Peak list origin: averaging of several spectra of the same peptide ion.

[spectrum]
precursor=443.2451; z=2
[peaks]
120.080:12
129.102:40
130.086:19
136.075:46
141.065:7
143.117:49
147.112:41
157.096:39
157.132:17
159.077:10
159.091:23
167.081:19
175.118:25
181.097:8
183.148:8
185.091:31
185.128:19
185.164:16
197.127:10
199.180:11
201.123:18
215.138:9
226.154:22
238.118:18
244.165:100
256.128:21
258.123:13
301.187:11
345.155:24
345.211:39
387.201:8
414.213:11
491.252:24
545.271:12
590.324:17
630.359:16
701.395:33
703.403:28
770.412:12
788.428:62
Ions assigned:
- 129.10: y1-H2O
- 130.09: y1-NH3
- 141.07: internal SA-H2O
- 147.11: y1
- 157.10: a2
- 159.08: internal SA
- 159.09: imm W
- 167.08: b2-H2O
- 185.09: b2
- 201.12: internal VT
- 226.15: y2-H2O
- 238.12: b3-H2O
- 244.17: y2
- 256.13: b3
- 258.12: internal AW
- 345.16: internal SAW
- 345.21: y3
- 387.20: internal WVT
- 630.36: y5
- 701.40: y6
- 770.41: y7-H2O
- 788.43: y7
Proposed sequence: PSAWVTPK, confident, 99%
Chemical formula: C42H64N10O11 | Calculated monoisotopic mass: 884.4756 Da | Share of listed intensity explained: 65% | Protein: Glucans biosynthesis protein G (mdoG, P33136) | Stretches of unproven order: W4-V5

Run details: Material from Escherichia coli was analysed. Fragmentation used: HCD.